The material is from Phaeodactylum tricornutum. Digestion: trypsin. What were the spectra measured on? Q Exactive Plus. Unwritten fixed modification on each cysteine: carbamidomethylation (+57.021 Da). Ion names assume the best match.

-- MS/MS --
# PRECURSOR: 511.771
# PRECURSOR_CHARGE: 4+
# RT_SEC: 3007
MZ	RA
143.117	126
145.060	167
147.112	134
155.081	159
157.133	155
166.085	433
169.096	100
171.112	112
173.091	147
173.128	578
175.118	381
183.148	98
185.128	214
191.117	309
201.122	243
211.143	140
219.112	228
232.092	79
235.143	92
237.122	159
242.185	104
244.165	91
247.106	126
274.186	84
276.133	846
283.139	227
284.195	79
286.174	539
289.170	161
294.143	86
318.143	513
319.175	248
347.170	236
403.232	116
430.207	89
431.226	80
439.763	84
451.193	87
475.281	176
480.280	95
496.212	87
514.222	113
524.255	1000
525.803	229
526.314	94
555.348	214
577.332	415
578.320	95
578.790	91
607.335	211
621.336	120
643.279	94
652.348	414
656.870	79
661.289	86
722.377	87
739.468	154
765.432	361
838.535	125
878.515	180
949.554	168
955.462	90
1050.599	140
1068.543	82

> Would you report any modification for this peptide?
None to report.

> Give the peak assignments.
{"524.255": "y4", "286.174": "internal-TAL", "652.348": "y5", "175.118": "y1", "765.432": "y6", "525.803": "y9^2+", "283.139": "internal-PAN", "607.335": "y10^2+", "878.515": "y7", "475.281": "y8^2+", "949.554": "y8", "145.060": "b2", "1050.599": "y9", "514.222": "b6", "643.279": "b7-H2O", "430.207": "internal-PANF", "496.212": "b6-H2O", "661.289": "b7", "439.763": "y7^2+", "656.870": "y11^2+", "232.092": "b3"}

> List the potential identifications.
SGSPANFAVYTALLKPHDR
Chance of being right: 99%
Other contenders: none

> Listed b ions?
b2, b3, b6 and b7.